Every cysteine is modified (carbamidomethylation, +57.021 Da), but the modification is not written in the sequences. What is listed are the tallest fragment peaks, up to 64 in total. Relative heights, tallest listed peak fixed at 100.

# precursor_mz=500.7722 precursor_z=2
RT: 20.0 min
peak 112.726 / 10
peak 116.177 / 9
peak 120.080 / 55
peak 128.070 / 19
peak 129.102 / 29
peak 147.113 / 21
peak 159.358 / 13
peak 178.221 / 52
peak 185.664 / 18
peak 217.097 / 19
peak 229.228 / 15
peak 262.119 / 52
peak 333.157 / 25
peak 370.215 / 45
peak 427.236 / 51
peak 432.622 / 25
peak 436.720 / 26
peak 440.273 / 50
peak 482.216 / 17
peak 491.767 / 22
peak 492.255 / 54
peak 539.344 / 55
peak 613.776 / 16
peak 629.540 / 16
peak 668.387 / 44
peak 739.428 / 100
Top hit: FNAEVHRK (99%)
Mods: none; Formula: C44H69N15O12; Calculated mass: 999.5250 Da; Error: +4.8 ppm; Explained intensity: 70%; Cleavages seen: 6 of 7; Species: Mus musculus; Order not fixed by the main ion series: H6-R7
Explained peaks:
120.080	imm(F)
129.102	y1-H2O
147.113	y1
262.119	b2
333.157	b3
370.215	y6++
427.236	y7++
440.273	y3
491.767	prec-H2O++
492.255	prec-NH3++
539.344	y4
668.387	y5
739.428	y6

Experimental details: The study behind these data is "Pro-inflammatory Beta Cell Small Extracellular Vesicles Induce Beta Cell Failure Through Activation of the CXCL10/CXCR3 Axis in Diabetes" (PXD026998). Organism(s): Mus musculus. Recorded for this sample: strain: MIN6; material: small extracellular vesicles from beta cells; treatment: pro-inflammatory cytokines. Digested with trypsin. Instrument: Orbitrap Fusion Lumos (fragmentation by HCD).